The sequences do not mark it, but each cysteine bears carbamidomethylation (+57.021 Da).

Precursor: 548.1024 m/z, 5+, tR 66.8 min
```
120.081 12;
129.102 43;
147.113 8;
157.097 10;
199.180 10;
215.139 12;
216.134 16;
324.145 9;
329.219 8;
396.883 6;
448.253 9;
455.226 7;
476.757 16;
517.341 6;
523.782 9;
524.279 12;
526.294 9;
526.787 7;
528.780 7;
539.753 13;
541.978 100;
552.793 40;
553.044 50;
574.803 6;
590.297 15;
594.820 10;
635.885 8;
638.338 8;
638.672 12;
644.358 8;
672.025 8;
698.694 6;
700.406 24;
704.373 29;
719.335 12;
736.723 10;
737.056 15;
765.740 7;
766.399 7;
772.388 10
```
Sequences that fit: {"SKLISPPTNFNHLVHVGPANGRPGAR": 0.90}
Modified residues: none | Chemical formula: C121H194N40O33 | Monoisotopic mass: 2735.4732 Da | Precursor mass error: +0.9 ppm | Backbone bonds with an ion: 12 of 25 | Taxon: Homo sapiens | Measured neutral mass: 2735.476 Da | Order taken from the database: S1-K2, N9-L13, P18-R26
Annotation:
| m/z | ion |
|---|---|
| 120.081 | imm F |
| 216.134 | b2 |
| 329.219 | b3 |
| 396.883 | y12+++ |
| 448.253 | y9++ |
| 476.757 | y10++ |
| 526.294 | y11++ |
| 594.820 | y12++ |
| 638.338 | y18+++ |
| 638.672 | y18+++ M+1 |
| 644.358 | y13++ |
| 672.025 | y19+++ |
| 704.373 | y20+++ |
| 736.723 | y21+++ |
| 737.056 | y21+++ M+1 |
| 765.740 | y22+++ |

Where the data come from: The sample derives from Homo sapiens. Recorded for this sample: material: cultured breast cancer cells. Proteolytic enzyme: trypsin. Frag. method: HCD.